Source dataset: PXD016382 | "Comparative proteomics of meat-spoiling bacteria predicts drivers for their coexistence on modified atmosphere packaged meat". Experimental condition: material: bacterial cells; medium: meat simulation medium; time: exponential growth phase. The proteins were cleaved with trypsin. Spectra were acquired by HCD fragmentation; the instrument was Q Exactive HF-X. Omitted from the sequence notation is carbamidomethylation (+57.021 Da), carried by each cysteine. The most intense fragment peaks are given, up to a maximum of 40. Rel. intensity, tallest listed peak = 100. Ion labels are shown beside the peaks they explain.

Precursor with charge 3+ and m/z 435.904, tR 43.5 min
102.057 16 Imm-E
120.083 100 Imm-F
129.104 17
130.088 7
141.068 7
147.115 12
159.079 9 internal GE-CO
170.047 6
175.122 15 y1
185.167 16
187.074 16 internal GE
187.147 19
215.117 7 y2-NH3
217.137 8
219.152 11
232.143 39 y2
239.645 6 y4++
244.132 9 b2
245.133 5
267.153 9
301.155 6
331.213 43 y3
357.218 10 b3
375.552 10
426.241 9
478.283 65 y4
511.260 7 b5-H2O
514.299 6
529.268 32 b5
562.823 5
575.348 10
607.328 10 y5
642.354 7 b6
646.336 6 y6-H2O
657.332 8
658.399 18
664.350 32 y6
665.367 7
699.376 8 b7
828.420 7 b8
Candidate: KDIDGLGEFVGR (99%)
Explained intensity: 70%; Bonds covered: 9 of 11; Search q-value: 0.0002; Protein: Aspartate--tRNA ligase (aspS, A0AAW8RAH5); Measured neutral mass: 1304.690 Da; Residues whose order the peaks leave open: K1-D2, D4-G5